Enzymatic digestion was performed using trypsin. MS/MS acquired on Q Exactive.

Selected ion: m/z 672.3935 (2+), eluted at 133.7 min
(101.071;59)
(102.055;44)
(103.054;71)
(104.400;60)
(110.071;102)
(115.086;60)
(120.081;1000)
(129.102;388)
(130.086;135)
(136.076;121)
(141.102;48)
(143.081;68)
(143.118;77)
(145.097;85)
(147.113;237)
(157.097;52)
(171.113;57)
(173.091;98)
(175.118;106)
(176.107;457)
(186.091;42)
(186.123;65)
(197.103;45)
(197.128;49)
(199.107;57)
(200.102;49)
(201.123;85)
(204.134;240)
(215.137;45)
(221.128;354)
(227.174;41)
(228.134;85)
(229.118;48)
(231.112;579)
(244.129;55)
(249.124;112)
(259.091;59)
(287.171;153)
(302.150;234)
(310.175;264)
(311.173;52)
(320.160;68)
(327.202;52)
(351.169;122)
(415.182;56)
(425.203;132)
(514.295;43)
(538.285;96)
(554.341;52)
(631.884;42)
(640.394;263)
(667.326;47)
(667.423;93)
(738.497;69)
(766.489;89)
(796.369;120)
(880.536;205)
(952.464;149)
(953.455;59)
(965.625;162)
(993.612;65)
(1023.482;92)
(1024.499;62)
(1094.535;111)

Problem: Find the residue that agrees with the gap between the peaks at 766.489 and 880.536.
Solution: Delta = 114.047; match: asparagine (N) (residue mass 114.043).

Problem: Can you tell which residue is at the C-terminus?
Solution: It is lysine (K).

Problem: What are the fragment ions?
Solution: y(1)-18 129.102, y(1)-17 130.086, y(1) 147.113, y(2)-18 186.123, b(2)-17 197.103, y(2) 204.134, y(3)-64 287.171, y(3) 351.169, y(5)-64 514.295, b(5) 554.341, parent-64^2+ 640.394, b(6) 667.423, a(7) 738.497, b(7) 766.489, b(8) 880.536, a(9) 965.625, b(9) 993.612

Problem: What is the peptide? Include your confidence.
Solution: GRLNLLVNIM(+15.99)GK (prob. 99%)
Apparently also in the isolation window: FTAAGVEEIDYK (2+, m/z 671.83): b(2) 249.124, y(2) 310.175, b(3) 320.160, y(3) 425.203, y(4) 538.285, y(5) 667.326, y(6) 796.369, y(8) 952.464, y(10) 1094.535